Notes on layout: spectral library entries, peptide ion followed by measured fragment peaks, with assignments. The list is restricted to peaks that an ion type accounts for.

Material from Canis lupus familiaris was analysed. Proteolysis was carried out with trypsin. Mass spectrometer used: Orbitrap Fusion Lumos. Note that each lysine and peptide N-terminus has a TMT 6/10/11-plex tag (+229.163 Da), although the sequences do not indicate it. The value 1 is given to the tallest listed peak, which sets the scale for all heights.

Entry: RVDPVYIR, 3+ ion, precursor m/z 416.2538
112.087: 0.025 [immonium R-NH3]
136.076: 0.122 [immonium Y]
169.134: 0.113 [internal PV-CO]
175.119: 0.240 [y1]
193.640: 0.250 [b1²⁺]
197.129: 0.170 [internal PV]
249.160: 0.106 [internal YI-CO]
263.139: 0.021 [internal VY]
271.177: 0.065 [y2-NH3]
277.155: 0.035 [internal YI]
288.203: 0.049 [y2]
349.213: 0.042 [b4²⁺]
360.193: 0.152 [internal PVY]
398.749: 0.061 [b5²⁺]
434.241: 0.068 [y3-NH3]
451.267: 0.114 [y3]
468.315: 0.059 [b2-NH3]
480.282: 0.028 [b6²⁺]
485.342: 0.029 [b2]
550.337: 0.040 [y4]
583.341: 0.142 [b3-NH3]
600.367: 1.000 [b3]
630.361: 0.037 [y5-NH3]
647.389: 0.436 [y5]
768.495: 0.064 [a5]
796.491: 0.028 [b5]
Reliability: 99%

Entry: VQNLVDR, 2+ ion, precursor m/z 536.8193
112.087: 0.042 [immonium R-NH3]
158.092: 0.123 [y1-NH3]
175.119: 1.000 [y1]
230.170: 0.879 [whole tag]
273.119: 0.211 [y2-NH3]
290.147: 0.110 [y2]
301.243: 0.199 [a1]
329.238: 0.200 [b1]
457.297: 0.191 [b2]
528.307: 0.125 [parent-NH3²⁺]
571.340: 0.822 [b3]
656.431: 0.158 [a4]
684.425: 0.450 [b4]
726.392: 0.072 [y6-H2O]
727.372: 0.099 [y6-NH3]
744.402: 0.241 [y6]
783.494: 0.119 [b5]
898.520: 0.479 [b6]
Reliability: 98%

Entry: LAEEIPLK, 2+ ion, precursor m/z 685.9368
211.144: 0.024 [internal IP]
230.170: 0.562 [whole tag]
315.259: 0.173 [a1]
343.254: 0.256 [b1]
376.276: 0.388 [y1]
386.294: 0.046 [a2]
414.292: 0.115 [b2]
489.358: 0.044 [y2]
515.338: 0.035 [a3]
543.334: 0.217 [b3]
568.402: 0.028 [y3-H2O]
586.413: 1.000 [y3]
644.383: 0.165 [a4]
672.377: 0.769 [b4]
676.932: 0.027 [parent-H2O²⁺]
699.497: 0.165 [y4]
757.467: 0.152 [a5]
785.461: 0.531 [b5]
828.539: 0.077 [y5]
882.516: 0.045 [b6]
957.580: 0.074 [y6]
995.596: 0.052 [b7]
1028.619: 0.175 [y7]
Reliability: 99%

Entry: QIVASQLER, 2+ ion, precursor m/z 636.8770
101.071: 0.052 [immonium Q]
158.092: 0.121 [y1-NH3]
175.119: 0.905 [y1]
198.087: 0.053 [internal SQ-H2O]
213.159: 0.048 [internal IV]
216.098: 0.116 [internal SQ]
230.170: 0.876 [whole tag]
287.135: 0.211 [y2-NH3]
304.162: 0.056 [y2]
330.234: 0.384 [a1]
358.229: 1.000 [b1]
400.220: 0.162 [y3-NH3]
417.247: 0.052 [y3]
443.318: 0.171 [a2]
471.313: 0.687 [b2]
542.386: 0.062 [a3]
545.306: 0.052 [y4]
570.382: 0.683 [b3]
632.337: 0.148 [y5]
641.419: 0.705 [b4]
703.375: 0.319 [y6]
710.441: 0.142 [b5-H2O]
728.451: 0.351 [b5]
802.442: 0.520 [y7]
828.518: 0.094 [a6]
838.499: 0.256 [b6-H2O]
856.510: 0.567 [b6]
915.527: 0.746 [y8]
941.598: 0.046 [a7]
969.593: 0.173 [b7]
1098.628: 0.231 [b8]
Reliability: 99%